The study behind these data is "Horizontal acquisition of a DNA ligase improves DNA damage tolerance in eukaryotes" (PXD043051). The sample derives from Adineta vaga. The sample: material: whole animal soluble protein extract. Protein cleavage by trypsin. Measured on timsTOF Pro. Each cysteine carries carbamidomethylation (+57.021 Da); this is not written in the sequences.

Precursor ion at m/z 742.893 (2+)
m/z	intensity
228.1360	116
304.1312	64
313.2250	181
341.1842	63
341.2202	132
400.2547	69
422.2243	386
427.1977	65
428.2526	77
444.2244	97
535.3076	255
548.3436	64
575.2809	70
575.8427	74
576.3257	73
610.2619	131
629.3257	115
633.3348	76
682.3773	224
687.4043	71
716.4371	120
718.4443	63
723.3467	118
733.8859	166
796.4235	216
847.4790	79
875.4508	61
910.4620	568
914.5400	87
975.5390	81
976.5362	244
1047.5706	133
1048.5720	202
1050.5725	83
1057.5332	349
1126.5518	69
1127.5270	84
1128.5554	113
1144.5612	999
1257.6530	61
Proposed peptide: GGLLSFNNFLSTSK - 40% / GGLISFNNFLSTSK - 40%
I/L variants: identical fragment masses.
Measured neutral mass: 1483.771 Da
Marked peaks for the first candidate:
422.2243,y4
535.3076,y5
682.3773,y6
796.4235,y7
910.4620,y8
1057.5332,y9
1144.5612,y10
1257.6530,y11
629.3257,y11^2
228.1360,b3
341.2202,b4
428.2526,b5
1126.5518,y10-18
1127.5270,y10-17
313.2250,a4
400.2547,a5
733.8859,parent-18^2